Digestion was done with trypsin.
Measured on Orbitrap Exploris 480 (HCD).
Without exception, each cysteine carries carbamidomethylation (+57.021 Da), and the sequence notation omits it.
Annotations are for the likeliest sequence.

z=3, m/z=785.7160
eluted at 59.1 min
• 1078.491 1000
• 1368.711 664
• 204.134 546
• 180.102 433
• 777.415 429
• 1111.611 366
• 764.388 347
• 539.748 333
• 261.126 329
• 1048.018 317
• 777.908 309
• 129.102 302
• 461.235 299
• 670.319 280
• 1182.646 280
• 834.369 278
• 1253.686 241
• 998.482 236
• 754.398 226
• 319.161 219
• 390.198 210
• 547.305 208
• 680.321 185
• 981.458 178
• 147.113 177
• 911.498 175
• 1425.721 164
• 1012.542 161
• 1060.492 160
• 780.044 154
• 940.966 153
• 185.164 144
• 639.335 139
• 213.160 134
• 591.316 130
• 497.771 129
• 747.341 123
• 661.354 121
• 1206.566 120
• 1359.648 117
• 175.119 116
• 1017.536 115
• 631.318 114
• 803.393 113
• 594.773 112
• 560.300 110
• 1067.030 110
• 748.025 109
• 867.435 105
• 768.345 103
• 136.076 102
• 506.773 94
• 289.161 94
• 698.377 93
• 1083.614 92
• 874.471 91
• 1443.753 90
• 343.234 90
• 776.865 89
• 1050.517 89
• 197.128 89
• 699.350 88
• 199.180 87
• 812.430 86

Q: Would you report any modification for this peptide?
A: Yes, it has oxidation on M2.

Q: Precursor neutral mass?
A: With 1.00728 as the proton mass, (m/z − 1.00728) × 3 = 2354.126 Da.

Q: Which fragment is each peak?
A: 175.119 y1, 289.161 y2, 747.341 y6, 834.369 y7, 981.458 y8, 1078.491 y9, 539.748 y9^2+, 1206.566 y10, 803.393 y14^2+, 867.435 y15^2+, 940.966 y16^2+, 998.482 y17^2+, 1048.018 y18^2+, 748.025 y19^3+, 261.126 b2, 1050.517 b9, 639.335 b11^2+, 1060.492 y9-H2O, 594.773 y10-H2O^2+, 197.128 b2-CH4SO, 764.388 precursor-CH4SO^3+, 780.044 precursor-NH3^3+

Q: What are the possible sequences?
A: IM(ox)VDFKGDKVQPFSTNNENR
Estimated confidence: very high, 99%
Other contenders: n/a
Probable co-eluting peptide: RDALLENVTVAADGK (2+, m/z 786.42): 147.113 y1, 204.134 y2, 319.161 y3, 390.198 y4, 461.235 y5, 661.354 y7, 812.430 b7, 911.498 b8, 1012.542 b9, 1111.611 b10, 1182.646 b11, 1253.686 b12, 1368.711 b13